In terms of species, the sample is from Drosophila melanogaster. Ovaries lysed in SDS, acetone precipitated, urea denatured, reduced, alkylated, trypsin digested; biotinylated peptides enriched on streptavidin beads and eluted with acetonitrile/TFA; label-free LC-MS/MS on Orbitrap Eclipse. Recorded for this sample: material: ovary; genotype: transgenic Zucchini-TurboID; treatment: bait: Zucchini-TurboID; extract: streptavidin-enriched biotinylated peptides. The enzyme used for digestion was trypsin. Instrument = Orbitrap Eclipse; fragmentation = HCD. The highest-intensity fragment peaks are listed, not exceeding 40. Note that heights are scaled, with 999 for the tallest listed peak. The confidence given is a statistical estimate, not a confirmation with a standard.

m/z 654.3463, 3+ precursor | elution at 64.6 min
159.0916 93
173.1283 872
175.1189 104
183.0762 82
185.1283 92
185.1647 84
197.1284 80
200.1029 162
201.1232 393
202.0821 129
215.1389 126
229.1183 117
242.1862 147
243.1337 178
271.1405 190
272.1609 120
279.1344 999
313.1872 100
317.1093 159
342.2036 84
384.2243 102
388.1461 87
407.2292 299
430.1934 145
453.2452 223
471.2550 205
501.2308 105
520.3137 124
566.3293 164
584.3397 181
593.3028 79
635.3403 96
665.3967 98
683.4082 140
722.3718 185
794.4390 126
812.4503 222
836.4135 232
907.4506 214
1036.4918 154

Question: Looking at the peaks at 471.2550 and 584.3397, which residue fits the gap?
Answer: The observed gap, 113.0847, agrees with the residue mass of leucine or isoleucine (L/I), 113.0841.

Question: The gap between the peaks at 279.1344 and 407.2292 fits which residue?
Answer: Here the gap is 128.0948, a match for lysine (K) with its residue mass of 128.0950.

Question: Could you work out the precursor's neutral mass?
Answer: Subtract 1.00728 from the m/z and multiply the result by 3: 1960.017 Da.

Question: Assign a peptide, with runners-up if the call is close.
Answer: SIAQALVELEANSDLKPY (0.99)

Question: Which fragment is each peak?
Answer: 173.1283 = a2; 185.1283 = internal IA; 200.1029 = internal AQ; 201.1232 = b2; 202.0821 = internal NS; 215.1389 = internal EL-28; 229.1183 = internal VE; 242.1862 = internal LK; 243.1337 = internal EL; 271.1405 = internal AQA; 272.1609 = b3; 279.1344 = y2; 313.1872 = internal IAQ; 317.1093 = internal NSD; 342.2036 = internal LVE; 384.2243 = internal IAQA; 388.1461 = internal ANSD; 407.2292 = y3; 430.1934 = internal NSDL; 453.2452 = b5-18; 471.2550 = b5; 520.3137 = y4; 566.3293 = b6-18; 584.3397 = b6; 635.3403 = y5; 665.3967 = b7-18; 683.4082 = b7; 722.3718 = y6; 794.4390 = b8-18; 812.4503 = b8; 836.4135 = y7; 907.4506 = y8; 1036.4918 = y9

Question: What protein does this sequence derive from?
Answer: Small ribosomal subunit protein eS7 (RpS7, Q9VA91), residues 21 to 38; it is shared, with other genes numbering 1.

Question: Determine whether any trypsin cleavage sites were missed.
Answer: The peptide contains none.

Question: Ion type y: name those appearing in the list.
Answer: y2, y3, y4, y5, y6, y7, y8 and y9.